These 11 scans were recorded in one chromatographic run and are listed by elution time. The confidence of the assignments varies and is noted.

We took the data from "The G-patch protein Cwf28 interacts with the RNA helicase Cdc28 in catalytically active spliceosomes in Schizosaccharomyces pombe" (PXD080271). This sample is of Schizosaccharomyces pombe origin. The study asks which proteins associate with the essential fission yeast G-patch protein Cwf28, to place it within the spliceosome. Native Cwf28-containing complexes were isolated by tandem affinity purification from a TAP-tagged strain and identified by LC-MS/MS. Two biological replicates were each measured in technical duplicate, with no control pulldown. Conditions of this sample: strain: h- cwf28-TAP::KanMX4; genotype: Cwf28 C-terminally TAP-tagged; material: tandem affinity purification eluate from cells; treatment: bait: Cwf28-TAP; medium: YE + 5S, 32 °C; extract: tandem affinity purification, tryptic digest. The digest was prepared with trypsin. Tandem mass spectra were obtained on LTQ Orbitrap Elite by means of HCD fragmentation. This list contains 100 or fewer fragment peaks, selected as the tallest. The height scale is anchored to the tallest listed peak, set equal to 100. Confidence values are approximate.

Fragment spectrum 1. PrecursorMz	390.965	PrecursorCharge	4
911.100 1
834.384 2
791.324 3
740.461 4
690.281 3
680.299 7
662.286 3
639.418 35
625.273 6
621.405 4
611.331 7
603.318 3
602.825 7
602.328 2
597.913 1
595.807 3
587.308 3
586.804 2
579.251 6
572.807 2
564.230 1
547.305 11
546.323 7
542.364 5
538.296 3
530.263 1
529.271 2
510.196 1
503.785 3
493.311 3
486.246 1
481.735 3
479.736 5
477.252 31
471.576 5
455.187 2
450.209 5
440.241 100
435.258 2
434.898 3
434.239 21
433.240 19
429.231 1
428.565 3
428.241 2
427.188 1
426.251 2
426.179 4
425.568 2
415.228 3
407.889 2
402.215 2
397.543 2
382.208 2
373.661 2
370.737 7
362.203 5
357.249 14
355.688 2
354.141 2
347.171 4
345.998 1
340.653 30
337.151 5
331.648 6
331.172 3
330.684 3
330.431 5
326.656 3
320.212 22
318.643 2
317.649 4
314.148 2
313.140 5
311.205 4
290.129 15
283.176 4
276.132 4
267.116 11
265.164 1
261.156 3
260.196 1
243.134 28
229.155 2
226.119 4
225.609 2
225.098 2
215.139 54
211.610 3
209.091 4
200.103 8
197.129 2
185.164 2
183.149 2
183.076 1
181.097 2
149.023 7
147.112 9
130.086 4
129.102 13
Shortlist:
1) IEPQSHETPGKPLK: very strong
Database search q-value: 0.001
Order not fixed by the main ion series: I1-E2, G10-K11
Annotation: y12(3+) at 440.241 | a2 at 215.139 | y6 at 639.418 | b2 at 243.134 | y6(2+) at 320.212 | y3 at 357.249 | y1-H2O at 129.102 | y10(2+) at 547.305 | y1 at 147.112 | int PQSHET at 680.299 | y7(2+) at 370.737 | y11(2+) at 611.331 | int PQSHE at 579.251 | y5 at 542.364 | int PQSH at 450.209 | y12(4+) at 330.431 | int PGK at 283.176 | y7 at 740.461 | y1-NH3 at 130.086 | int PQ at 226.119 | int PGKPL at 493.311 | y12(4+) M+1 at 330.684 | y10-H2O(2+) at 538.296 | y9(2+) at 503.785 | y8(2+) at 435.258 | y11-H2O(2+) at 602.328 | int SHET at 455.187 | y8-H2O(2+) at 426.251 | y11(3+) at 407.889 | int SHE at 354.141 | int SH at 225.098 | y2 at 260.196

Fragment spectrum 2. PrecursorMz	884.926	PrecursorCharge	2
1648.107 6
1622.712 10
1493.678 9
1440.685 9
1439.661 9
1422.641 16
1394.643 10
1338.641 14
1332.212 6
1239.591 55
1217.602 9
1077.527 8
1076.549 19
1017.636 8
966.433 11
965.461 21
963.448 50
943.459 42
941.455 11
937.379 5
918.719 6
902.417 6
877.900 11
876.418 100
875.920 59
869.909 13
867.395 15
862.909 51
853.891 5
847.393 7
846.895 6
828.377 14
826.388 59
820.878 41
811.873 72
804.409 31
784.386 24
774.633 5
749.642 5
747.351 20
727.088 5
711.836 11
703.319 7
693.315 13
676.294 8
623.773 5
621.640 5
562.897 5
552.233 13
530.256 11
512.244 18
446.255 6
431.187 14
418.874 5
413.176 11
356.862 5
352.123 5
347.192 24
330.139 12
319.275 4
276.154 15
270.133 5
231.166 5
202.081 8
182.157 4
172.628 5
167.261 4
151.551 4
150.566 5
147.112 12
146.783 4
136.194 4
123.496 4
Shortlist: none found

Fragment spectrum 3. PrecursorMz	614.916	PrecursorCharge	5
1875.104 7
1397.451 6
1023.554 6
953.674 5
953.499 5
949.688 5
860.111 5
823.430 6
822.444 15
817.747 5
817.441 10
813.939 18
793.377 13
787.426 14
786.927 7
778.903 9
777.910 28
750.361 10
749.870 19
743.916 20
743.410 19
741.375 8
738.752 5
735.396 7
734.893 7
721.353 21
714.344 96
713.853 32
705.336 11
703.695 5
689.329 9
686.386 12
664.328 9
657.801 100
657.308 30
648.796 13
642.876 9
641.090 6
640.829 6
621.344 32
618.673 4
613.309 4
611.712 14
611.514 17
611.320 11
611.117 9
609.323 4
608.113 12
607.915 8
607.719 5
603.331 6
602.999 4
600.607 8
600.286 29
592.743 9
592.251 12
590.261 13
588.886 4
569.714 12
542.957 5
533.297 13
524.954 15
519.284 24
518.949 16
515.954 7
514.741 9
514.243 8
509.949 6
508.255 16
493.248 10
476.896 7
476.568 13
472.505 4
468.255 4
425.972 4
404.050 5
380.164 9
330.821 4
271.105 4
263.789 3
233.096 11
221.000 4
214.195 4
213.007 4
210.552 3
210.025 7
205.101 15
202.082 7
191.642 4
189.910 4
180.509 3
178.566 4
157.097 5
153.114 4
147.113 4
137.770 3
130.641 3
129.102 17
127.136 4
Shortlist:
1) KTMFLPVKPLESNSALN[Deamidated]SQNEHTEVQK: moderate
2) KTMFLPVKPLESNSALNSQNEHTEVQ[Deamidated]K: very weak
3) KTMFLPVKPLESNSALNSQ[Deamidated]NEHTEVQK: very weak
Annotation under the best match: y11(2+) at 657.801 | y12(2+) at 714.344 | b5 at 621.344 | y10(2+) at 600.286 | b13(2+) M+1 at 743.916 | y13(2+) at 749.870 | b13(2+) at 743.410 | b15-NH3(2+) at 813.939 | parent-NH3(5+) at 611.514 | y1-H2O at 129.102 | b4 at 508.255 | b15(2+) at 822.444 | int TM-CO at 205.101 | b14(3+) at 524.954 | parent-NH3(5+) M+1 at 611.712 | y14(2+) at 793.377 | y12(3+) at 476.568 | y11-H2O(2+) at 648.796 | b12(2+) at 686.386 | parent-H2O(5+) at 611.320 | int TM at 233.096 | y12-H2O(2+) at 705.336 | int TMFL at 493.248 | int TMF at 380.164 | b11(2+) at 642.876 | b13-NH3(2+) M+1 at 735.396 | b13-NH3(2+) at 734.893 | b14(2+) at 786.927 | int SN at 202.082 | b5-H2O at 603.331 | y1 at 147.113

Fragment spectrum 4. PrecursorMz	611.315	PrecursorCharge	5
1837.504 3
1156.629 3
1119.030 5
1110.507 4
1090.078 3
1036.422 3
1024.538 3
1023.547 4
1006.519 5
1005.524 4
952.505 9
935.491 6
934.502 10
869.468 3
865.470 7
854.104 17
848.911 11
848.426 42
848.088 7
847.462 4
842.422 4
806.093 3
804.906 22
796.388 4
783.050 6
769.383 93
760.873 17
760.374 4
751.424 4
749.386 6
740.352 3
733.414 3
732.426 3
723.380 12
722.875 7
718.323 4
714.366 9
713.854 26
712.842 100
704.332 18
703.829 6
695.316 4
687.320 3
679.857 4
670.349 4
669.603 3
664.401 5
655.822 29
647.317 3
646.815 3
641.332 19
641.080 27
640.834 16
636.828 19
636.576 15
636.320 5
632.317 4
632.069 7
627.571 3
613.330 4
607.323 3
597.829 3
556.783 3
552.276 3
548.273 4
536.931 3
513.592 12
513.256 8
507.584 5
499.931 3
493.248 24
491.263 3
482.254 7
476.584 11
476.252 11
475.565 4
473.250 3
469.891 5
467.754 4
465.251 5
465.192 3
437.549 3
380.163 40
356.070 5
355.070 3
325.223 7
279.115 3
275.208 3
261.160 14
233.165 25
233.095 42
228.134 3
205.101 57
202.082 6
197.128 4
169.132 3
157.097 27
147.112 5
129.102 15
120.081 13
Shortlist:
1) TMFLPVKPLESNSALNSQN[Ammonia-loss]EHTEVQKK: weak
2) TMFLPVKPLESNSALNSQ[Ammonia-loss]NEHTEVQKK: very weak
Annotation under the best match: y12(2+) at 712.842 | y13(2+) at 769.383 | a2 at 205.101 | b2 at 233.095 | y15(2+) at 848.426 | b3 at 380.163 | y11(2+) at 655.822 | int FL-CO at 233.165 | b4 at 493.248 | y14(2+) at 804.906 | y12-NH3(2+) at 704.332 | y23(3+) at 854.104 | y13-NH3(2+) at 760.873 | y1-H2O at 129.102 | int FL at 261.160 | immonium F at 120.081 | y13(3+) M+1 at 513.592 | b13(2+) M+1 at 723.380 | b13-NH3(2+) at 714.366 | y13(3+) at 513.256 | b13(2+) at 722.875 | int PVK at 325.223 | b14-H2O(2+) at 749.386 | int SN at 202.082 | y12-H2O(2+) at 703.829 | a4 at 465.251 | y1 at 147.112 | int PVKPLE at 664.401 | b12-H2O(2+) at 670.349 | y13-H2O(2+) at 760.374 | b11-H2O(2+) at 613.330 | int PV at 197.128 | y14-NH3(2+) at 796.388 | y9(2+) at 548.273 | y12(3+) at 475.565 | b10 at 1156.629 | y2 at 275.208 | y6 at 732.426 | y11-NH3(2+) at 647.317 | int MF at 279.115 | int PV-CO at 169.132 | y14(3+) at 536.931 | int LN at 228.134 | y11(3+) at 437.549 | y11-H2O(2+) at 646.815

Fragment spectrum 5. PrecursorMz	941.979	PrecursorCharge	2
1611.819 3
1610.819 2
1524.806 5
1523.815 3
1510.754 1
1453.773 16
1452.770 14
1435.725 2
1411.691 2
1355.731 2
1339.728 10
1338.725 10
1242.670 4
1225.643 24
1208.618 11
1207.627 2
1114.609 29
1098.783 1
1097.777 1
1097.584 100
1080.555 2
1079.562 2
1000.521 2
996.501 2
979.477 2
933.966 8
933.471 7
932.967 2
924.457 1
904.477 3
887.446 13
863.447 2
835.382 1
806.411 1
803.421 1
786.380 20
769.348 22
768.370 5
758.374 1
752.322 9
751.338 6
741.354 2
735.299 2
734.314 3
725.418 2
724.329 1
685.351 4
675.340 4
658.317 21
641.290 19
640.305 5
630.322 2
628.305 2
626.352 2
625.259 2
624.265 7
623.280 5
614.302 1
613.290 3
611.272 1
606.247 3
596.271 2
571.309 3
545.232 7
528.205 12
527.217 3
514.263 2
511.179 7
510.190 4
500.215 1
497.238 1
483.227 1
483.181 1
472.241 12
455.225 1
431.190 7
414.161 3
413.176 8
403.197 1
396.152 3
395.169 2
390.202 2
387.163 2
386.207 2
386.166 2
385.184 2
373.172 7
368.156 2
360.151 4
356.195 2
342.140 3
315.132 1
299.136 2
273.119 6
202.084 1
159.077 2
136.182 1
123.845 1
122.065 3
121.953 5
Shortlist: unassigned

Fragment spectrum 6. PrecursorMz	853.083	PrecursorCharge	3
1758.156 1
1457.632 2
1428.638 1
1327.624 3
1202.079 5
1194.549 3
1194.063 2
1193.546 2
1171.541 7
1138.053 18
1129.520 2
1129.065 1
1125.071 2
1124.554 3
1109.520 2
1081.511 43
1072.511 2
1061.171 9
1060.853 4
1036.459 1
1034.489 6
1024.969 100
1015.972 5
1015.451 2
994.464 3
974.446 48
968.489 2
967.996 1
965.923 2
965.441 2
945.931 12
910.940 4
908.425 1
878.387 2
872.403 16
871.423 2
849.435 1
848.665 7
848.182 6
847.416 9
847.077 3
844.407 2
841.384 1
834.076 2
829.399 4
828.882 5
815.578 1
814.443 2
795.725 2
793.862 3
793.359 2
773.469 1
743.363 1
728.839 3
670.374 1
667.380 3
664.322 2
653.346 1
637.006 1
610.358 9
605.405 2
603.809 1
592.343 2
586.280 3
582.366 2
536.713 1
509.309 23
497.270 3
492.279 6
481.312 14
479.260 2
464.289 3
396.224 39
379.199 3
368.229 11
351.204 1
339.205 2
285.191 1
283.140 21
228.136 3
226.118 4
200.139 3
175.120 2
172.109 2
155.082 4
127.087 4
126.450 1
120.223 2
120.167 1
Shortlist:
1) GPQLITGFSAEEGVHYQN[Ammonia-loss]ETIQR: weak
2) GPQLITGFSAEEGVHYQNETIQ[Ammonia-loss]R: very weak
3) GPQLITGFSAEEGVHYQ[Ammonia-loss]NETIQR: very weak
Annotation under the best match: y18(2+) at 1024.969 | y17(2+) at 974.446 | y19(2+) at 1081.511 | b4 at 396.224 | b5 at 509.309 | b3 at 283.140 | y20(2+) at 1138.053 | y15(2+) at 872.403 | a5 at 481.312 | y16(2+) at 945.931 | a4 at 368.229 | b6 at 610.358 | parent-NH3(3+) at 847.416 | y9 at 1171.541 | y8 at 1034.489 | b5-NH3 at 492.279 | y21(2+) at 1202.079 | y18-H2O(2+) at 1015.972 | y14(2+) at 828.882 | a2 at 127.087 | b2 at 155.082 | int PQ at 226.118 | y12(2+) at 728.839 | b4-NH3 at 379.199 | y11 at 1327.624 | b7 at 667.380 | y9(2+) at 586.280 | y13(2+) M+1 at 793.862 | parent-H2O(3+) at 847.077 | y22(3+) at 834.076 | b6-H2O at 592.343 | y7 at 871.423 | y13(2+) at 793.359 | y17-H2O(2+) at 965.441 | y1 at 175.120 | y11(2+) at 664.322 | y17-NH3(2+) at 965.923 | b8 at 814.443 | int PQL at 339.205 | y20-NH3(2+) at 1129.520 | y19-H2O(2+) at 1072.511 | y6 at 743.363 | y20-H2O(2+) at 1129.065

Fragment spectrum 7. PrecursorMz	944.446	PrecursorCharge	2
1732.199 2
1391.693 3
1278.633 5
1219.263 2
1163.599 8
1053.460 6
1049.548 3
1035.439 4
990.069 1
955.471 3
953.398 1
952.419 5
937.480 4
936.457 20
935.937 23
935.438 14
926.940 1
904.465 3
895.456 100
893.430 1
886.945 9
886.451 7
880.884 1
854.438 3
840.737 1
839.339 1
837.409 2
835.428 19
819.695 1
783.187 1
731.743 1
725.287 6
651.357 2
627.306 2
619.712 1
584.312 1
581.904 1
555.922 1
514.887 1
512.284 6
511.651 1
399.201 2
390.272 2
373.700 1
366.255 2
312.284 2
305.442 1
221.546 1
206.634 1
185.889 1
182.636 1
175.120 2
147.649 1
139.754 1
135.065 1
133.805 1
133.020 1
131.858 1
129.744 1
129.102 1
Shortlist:
1) KS[Phospho]NSIDNLTPSSELFR: weak
2) KSNS[Phospho]IDNLTPSSELFR: weak
Annotation under the best match: parent-H3PO4(2+) at 895.456 | parent-NH3(2+) at 935.937 | y7 at 835.428 | parent-H2O(2+) at 935.438 | y10 at 1163.599 | b6 at 725.287 | b9 at 1053.460 | b5-H3PO4 at 512.284 | b8 at 952.419 | y11 at 1278.633 | b9-H2O at 1035.439 | b8-H3PO4 at 854.438 | b9-H3PO4 at 955.471 | y9 at 1049.548 | y12 at 1391.693 | y1 at 175.120 | b4-H3PO4 at 399.201 | y5 at 651.357 | b6-H3PO4 at 627.306 | b7 at 839.339

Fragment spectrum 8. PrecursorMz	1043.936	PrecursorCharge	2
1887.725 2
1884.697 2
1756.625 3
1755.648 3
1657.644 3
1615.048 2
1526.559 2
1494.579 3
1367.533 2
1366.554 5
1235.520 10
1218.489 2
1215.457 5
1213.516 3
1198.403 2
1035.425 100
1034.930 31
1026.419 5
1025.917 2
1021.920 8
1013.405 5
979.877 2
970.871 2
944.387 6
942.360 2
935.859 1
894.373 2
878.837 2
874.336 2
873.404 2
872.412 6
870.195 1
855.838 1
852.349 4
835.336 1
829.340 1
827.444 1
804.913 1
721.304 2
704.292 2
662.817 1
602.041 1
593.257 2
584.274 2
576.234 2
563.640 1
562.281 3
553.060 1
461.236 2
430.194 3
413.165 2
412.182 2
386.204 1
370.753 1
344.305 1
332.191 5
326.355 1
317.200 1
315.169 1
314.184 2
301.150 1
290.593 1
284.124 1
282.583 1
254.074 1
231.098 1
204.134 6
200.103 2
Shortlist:
1) QATEYQMPEDYFTEQGK with a sodium ion in place of a proton (+21.982 Da); the site is not settled: strong
Annotation: parent-NH3(2+) at 1035.425 | parent-H2O(2+) at 1034.930 | y10 at 1235.520 | y15(2+) at 944.387 | y2 at 204.134 | y7 at 872.412 | b10 at 1215.457 | y11 at 1366.554 | y3 at 332.191 | b7 at 852.349 | b14 at 1755.648 | y5 at 562.281 | b4 at 430.194 | y4 at 461.236 | b2 at 200.103 | b5 at 593.257 | y3-H2O at 314.184 | b6 at 721.304 | b4-H2O at 412.182 | b6-NH3 at 704.292 | y10-NH3 at 1218.489 | b4-NH3 at 413.165 | b5-NH3 at 576.234 | y13(2+) at 829.340 | b7-NH3 at 835.336 | y3-NH3 at 315.169 | b3 at 301.150 | int TE at 231.098 | y15-NH3(2+) at 935.859 | b3-NH3 at 284.124

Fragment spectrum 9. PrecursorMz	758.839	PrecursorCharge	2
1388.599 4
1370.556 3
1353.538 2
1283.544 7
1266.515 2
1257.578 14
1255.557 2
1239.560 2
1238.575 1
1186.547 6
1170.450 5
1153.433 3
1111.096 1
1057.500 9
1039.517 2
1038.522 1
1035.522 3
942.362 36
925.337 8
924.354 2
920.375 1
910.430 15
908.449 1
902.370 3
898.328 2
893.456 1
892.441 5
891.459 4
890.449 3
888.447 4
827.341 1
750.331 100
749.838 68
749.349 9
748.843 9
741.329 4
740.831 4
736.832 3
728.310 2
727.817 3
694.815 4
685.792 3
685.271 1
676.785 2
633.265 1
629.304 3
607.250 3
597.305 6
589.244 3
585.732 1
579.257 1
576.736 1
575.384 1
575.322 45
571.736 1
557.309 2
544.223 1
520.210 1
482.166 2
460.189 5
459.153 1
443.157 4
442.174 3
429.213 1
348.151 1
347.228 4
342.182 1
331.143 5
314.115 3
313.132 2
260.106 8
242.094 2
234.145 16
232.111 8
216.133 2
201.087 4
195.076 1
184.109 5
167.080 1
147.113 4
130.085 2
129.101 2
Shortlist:
1) QMAEFPTDPMLSK with a sodium ion in place of a proton (+21.982 Da); the site is not settled: strong
Annotation: parent-NH3(2+) at 750.331 | parent-H2O(2+) at 749.838 | y5 at 575.322 | b8 at 942.362 | y2 at 234.145 | y8 at 910.430 | y11 at 1257.578 | y9 at 1057.500 | a2 at 232.111 | b8-NH3 at 925.337 | b2 at 260.106 | b11 at 1283.544 | y10 at 1186.547 | b10 at 1170.450 | b3 at 331.143 | b4 at 460.189 | y3 at 347.228 | y12(2+) at 694.815 | b4-NH3 at 443.157 | y1 at 147.113 | int AE at 201.087 | b5 at 607.250 | b4-H2O at 442.174 | b3-NH3 at 314.115 | b10-NH3 at 1153.433 | b5-H2O at 589.244 | y1-H2O at 129.101 | y1-NH3 at 130.085 | b11-NH3 at 1266.515 | y11-H2O at 1239.560 | y5-H2O at 557.309 | b8-H2O at 924.354 | b2-H2O at 242.094 | b3-H2O at 313.132 | y2-H2O at 216.133 | b12-NH3 at 1353.538 | int PMLS at 429.213 | y6-NH3(2+) at 348.151 | a5 at 579.257 | int PML at 342.182

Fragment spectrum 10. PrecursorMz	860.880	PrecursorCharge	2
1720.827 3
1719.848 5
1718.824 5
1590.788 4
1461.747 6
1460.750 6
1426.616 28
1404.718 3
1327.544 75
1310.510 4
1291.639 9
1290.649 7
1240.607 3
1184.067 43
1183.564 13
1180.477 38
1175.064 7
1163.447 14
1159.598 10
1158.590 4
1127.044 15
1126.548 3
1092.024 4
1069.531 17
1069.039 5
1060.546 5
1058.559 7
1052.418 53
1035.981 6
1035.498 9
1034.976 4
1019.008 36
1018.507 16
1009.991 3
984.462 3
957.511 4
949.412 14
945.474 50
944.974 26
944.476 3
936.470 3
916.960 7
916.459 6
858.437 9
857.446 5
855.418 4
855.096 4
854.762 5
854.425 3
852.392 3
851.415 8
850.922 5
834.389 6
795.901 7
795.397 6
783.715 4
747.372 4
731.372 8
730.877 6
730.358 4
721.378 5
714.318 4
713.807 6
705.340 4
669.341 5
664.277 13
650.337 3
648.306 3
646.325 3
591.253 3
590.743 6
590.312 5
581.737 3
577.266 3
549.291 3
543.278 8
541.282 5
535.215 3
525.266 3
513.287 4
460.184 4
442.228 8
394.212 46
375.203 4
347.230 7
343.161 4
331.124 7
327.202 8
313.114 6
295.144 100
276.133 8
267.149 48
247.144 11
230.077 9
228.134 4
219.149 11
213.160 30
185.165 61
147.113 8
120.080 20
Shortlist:
1) FFVFQCDEDNESLK: very strong
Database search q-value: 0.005
Order not fixed by the main ion series: N10-E11, S12-L13
Annotation: b2 at 295.144 | y11 at 1327.544 | y9 at 1052.418 | a2 at 267.149 | b3 at 394.212 | y10 at 1180.477 | y12 at 1426.616 | immonium F at 120.080 | y8 at 949.412 | y10-NH3 at 1163.447 | y11(2+) at 664.277 | int FV at 247.144 | int FV-CO at 219.149 | int DN at 230.077 | int FQ at 276.133 | y1 at 147.113 | int NES at 331.124 | y3 at 347.230 | y10(2+) at 590.743 | int NES-H2O at 313.114 | y7 at 834.389 | y12(2+) at 713.807 | y5 at 590.312 | b5 at 669.341 | b4 at 541.282 | a4 at 513.287 | int VFQ at 375.203 | y6 at 705.340 | y11-NH3 at 1310.510 | y10-H2O(2+) at 581.737

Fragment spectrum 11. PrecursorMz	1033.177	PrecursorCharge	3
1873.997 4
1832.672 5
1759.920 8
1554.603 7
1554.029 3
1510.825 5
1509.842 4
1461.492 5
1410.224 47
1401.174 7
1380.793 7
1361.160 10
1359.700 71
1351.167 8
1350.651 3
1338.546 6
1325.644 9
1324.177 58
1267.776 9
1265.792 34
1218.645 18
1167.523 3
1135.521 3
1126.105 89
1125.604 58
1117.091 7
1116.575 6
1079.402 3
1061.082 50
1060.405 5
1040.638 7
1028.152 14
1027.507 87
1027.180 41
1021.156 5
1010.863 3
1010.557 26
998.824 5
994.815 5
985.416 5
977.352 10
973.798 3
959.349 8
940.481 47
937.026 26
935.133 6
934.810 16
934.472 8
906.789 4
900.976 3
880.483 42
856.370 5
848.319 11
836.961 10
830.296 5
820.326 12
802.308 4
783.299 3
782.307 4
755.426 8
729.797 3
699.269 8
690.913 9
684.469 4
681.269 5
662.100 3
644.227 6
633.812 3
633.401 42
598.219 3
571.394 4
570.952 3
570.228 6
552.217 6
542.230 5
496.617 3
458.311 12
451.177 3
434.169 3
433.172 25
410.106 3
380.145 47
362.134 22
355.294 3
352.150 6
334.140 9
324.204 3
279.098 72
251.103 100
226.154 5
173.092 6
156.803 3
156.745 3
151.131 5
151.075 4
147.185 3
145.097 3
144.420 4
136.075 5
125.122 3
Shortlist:
1) DYTAN[Ammonia-loss]GGWETFLSYEDPKQDILIGLLR: moderate
Annotation: a2 at 251.103 | y19(2+) M+1 at 1126.105 | parent-NH3(3+) at 1027.507 | b2 at 279.098 | y24(2+) at 1359.700 | y23(2+) at 1324.177 | y19(2+) at 1125.604 | y18(2+) at 1061.082 | b3 at 380.145 | y25(2+) at 1410.224 | y25(3+) at 940.481 | y15(2+) at 880.483 | y11(2+) at 633.401 | parent-H2O(3+) at 1027.180 | y11 at 1265.792 | y17(2+) at 1010.557 | y16(2+) at 937.026 | b4-H2O at 433.172 | b3-H2O at 362.134 | y20(2+) at 1218.645 | y4 at 458.311 | a8 at 820.326 | b8 at 848.319 | b9 at 977.352 | y14(2+) at 836.961 | y12(2+) at 690.913 | b9-H2O at 959.349 | y13(2+) at 755.426 | y24-NH3(2+) at 1351.167 | y9 at 1040.638 | y19-NH3(2+) at 1117.091 | y12 at 1380.793 | b7-H2O at 644.227 | b12 at 1338.546 | a3 at 352.150 | int TA at 173.092 | b8-H2O at 830.296 | b10-H2O at 1060.405 | int PK at 226.154 | immonium Y at 136.075 | y13 at 1509.842 | y5 at 571.394 | y6 at 684.469 | int TA-CO at 145.097 | b4 at 451.177